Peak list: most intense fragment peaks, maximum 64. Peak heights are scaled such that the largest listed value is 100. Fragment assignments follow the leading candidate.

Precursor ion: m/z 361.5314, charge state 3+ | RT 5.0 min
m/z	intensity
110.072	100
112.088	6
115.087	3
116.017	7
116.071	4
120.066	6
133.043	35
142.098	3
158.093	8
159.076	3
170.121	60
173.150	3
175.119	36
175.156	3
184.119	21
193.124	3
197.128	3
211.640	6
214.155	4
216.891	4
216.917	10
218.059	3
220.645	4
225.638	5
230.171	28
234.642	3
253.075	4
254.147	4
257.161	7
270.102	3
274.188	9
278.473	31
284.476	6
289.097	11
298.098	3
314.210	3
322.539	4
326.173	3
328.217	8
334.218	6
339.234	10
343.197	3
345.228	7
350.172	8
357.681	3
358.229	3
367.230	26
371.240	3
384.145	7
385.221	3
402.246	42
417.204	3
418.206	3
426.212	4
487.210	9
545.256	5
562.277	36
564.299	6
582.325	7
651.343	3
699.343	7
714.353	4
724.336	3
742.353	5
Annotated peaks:
175.119,y1 +R
367.230,b1 +[TMT6plex]-H
184.119,b1(2+)
234.642,b2(2+) +T
158.093,y1-17
350.172,y6-17(2+)
225.638,b2-18(2+)
339.234,a1
110.072,imm. H
112.088,imm. R-17
230.171,intact tag
Sequences that fit:
1) [TMT6plex]-HTM[Oxidation]HVGR (possible)

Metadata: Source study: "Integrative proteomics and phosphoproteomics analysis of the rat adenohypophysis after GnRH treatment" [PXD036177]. The sample was taken from Rattus norvegicus. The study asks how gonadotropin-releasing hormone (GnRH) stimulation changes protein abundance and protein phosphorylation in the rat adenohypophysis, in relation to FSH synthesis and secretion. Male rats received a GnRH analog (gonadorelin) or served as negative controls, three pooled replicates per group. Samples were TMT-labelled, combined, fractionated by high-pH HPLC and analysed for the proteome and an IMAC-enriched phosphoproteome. Sample conditions: material: adenohypophysis; multiplexed conditions: negative control and GnRH (gonadorelin) treated. The proteins underwent trypsin digestion. The measurements used Q Exactive HF as the mass spectrometer and HCD for fragmentation.